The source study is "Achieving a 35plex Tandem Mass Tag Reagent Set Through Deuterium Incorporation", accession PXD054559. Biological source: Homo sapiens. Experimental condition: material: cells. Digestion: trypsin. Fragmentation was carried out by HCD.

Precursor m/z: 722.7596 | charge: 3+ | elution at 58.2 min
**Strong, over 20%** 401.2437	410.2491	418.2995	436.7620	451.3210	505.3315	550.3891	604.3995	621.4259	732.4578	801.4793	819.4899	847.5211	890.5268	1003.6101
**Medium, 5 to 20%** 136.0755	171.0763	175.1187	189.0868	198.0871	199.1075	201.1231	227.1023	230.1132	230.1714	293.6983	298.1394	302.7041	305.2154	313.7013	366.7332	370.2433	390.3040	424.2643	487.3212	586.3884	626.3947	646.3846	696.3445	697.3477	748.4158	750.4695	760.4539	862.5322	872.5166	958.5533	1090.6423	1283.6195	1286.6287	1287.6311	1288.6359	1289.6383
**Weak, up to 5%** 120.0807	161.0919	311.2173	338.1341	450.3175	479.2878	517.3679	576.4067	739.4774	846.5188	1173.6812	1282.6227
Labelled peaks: y1 +K[TMTpro] = 451.3210, y2 +V = 550.3891, y3 +A = 621.4259, y3(2+) = 311.2173, y4 +E = 750.4695, y5 +P = 847.5211, y5(2+) = 424.2643, b1 +[TMTpro]-L = 418.2995, b2 +S = 505.3315, b3 +V = 604.3995, b4 +Q = 732.4578, b5 +S = 819.4899, b6 +A = 890.5268, b7 +I = 1003.6101, b8 +S = 1090.6423, y3-NH3(2+) = 302.7041, y4-H2O(2+) = 366.7332, y6-NH3 = 958.5533, y6-H2O(2+) = 479.2878, b2-H2O = 487.3212, b3-H2O = 586.3884, b5-H2O = 801.4793, b6-H2O = 872.5166, b9-H2O = 1173.6812, a1 = 390.3040, a3 = 576.4067, a6 = 862.5322, int ST-CO = 161.0919, int ST-H2O = 171.0763, int ST = 189.0868, int PE-CO = 199.1075, int IS = 201.1231, int PE = 227.1023, int TQ = 230.1132, int PEA = 298.1394, tag ion = 305.2154
Match: [TMTpro]-LSVQSAISTQPEAVK[TMTpro]
Confidence in the match: 0.99
Monoisotopic mass: 2165.2553 Da
Error: +0.8 ppm
Intensity explained: 71%
Protein's organism: Homo sapiens
Observed mass: 2165.257 Da